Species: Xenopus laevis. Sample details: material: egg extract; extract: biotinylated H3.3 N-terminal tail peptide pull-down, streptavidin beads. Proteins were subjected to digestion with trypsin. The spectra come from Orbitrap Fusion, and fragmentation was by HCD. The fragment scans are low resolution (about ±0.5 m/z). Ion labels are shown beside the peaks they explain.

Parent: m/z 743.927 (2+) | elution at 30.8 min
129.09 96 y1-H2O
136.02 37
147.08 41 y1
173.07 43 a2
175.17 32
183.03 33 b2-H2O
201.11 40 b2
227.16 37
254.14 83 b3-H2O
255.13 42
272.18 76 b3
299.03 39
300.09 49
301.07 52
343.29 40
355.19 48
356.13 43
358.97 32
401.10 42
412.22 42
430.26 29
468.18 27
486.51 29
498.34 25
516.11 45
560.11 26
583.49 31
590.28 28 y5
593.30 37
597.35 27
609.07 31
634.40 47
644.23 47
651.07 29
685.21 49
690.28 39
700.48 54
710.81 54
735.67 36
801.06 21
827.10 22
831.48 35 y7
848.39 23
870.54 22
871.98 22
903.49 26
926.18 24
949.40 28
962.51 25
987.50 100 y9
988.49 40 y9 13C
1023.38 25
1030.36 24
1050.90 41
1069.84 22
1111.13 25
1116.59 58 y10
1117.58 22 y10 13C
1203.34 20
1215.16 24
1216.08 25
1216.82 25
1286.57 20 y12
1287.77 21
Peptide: VTAVEGVLKENVTK [99%]
Bonds covered: 7 of 13; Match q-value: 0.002; Precursor neutral mass: 1485.839 Da; Order not shown by the fragments: V1-T2, G6-V7, L8-K9, E10-T13